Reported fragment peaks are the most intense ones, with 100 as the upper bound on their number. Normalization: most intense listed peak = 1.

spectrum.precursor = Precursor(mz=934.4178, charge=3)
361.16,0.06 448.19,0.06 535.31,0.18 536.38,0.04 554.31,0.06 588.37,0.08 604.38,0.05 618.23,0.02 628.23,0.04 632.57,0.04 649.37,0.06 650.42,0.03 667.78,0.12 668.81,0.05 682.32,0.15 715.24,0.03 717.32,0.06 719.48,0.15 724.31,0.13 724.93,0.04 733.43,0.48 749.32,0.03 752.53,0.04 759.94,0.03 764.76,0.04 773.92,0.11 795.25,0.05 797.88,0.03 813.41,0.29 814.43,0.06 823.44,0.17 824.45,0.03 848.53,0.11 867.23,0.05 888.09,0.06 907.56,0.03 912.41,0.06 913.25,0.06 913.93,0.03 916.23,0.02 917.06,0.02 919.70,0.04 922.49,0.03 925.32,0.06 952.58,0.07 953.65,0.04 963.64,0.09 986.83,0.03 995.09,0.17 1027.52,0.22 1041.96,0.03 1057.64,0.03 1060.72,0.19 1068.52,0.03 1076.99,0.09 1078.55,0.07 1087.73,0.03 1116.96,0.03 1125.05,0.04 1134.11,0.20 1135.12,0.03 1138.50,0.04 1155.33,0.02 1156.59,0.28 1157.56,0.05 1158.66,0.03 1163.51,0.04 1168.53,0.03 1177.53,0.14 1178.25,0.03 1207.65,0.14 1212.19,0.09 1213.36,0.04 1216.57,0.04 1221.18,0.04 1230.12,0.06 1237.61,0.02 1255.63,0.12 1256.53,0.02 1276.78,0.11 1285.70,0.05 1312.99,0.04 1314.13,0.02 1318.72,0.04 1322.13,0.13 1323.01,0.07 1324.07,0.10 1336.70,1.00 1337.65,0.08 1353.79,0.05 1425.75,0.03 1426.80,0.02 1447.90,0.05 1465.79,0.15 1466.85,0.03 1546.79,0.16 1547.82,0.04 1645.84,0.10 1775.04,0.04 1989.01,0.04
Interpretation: (tmt)-GTSLMEDDEEPIVEDVMM(ox)SSEGR (0.75); or (tmt)-GTSLMEDDEEPIVEDVM(ox)MSSEGR (0.25)
The doubt is over which residue is modified.
Source protein: Cohesin subunit SA-2 (STAG2, Q8N3U4)
Position in protein: 1159-1181
Taxon: Homo sapiens
Identified fragments for the leading candidate:
535.31  y5
536.38  y5 M+1
588.37  b4
682.32  y6
719.48  b5
733.43  y13(2+)
773.92  b12(2+)
797.88  y14(2+)
813.41  y7
823.44  b13(2+)
848.53  b6
888.09  b14(2+)
912.41  y8
963.64  b7
995.09  b16(2+)
1027.52  y9
1041.96  y18(2+)
1060.72  b17(2+)
1078.55  b8
1125.05  b18-18(2+)
1134.11  b18(2+)
1138.50  y10-18
1156.59  y10
1157.56  y10 M+1
1177.53  b19(2+)
1207.65  b9
1212.19  b20-18(2+)
1221.18  b20(2+)
1237.61  y11-18
1255.63  y11
1256.53  y11 M+1
1276.78  b21-18(2+)
1285.70  b21(2+)
1318.72  b10-18
1336.70  b10
1337.65  b10 M+1
1465.79  y13
1466.85  y13 M+1
1546.79  b12
1547.82  b12 M+1
1645.84  b13
1775.04  b14
1989.01  b16

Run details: Species sampled: Homo sapiens. Sample conditions: run type: fraction series; strain: Jurkat; material: cells; health: T-cell acute lymphoblastic leukemia cell line; time: 4 hours; tmt channels: vehicle (DMSO) x3, ALV1 1 µM, ALV2 1 µM; fraction: 11. Proteolysis: trypsin. Acquisition: CID on Orbitrap Fusion Lumos. Fragments were measured at unit resolution, so match them within 0.5 m/z.